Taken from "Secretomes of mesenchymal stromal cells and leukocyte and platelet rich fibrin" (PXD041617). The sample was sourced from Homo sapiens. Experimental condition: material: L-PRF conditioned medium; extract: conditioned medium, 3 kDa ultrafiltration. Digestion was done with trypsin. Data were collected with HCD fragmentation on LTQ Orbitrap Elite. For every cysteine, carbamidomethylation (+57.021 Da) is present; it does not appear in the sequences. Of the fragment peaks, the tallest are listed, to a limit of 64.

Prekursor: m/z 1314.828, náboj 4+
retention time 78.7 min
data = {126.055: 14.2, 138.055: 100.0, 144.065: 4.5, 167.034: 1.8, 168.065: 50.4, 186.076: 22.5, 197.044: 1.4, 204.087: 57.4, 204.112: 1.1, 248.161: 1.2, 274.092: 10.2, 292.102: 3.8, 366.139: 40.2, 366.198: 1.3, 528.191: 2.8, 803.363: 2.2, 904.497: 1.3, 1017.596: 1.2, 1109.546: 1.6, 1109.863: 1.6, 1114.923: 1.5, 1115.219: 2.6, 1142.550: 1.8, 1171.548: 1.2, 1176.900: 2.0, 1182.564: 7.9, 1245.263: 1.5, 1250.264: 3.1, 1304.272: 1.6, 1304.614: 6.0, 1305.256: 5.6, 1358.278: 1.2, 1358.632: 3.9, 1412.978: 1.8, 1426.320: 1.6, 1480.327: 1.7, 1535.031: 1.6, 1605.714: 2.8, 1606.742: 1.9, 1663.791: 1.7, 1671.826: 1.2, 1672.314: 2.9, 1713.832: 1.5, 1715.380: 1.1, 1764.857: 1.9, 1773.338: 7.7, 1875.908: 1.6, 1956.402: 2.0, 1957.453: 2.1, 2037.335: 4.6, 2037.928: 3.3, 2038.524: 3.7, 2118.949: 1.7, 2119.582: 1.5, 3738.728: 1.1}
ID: unknown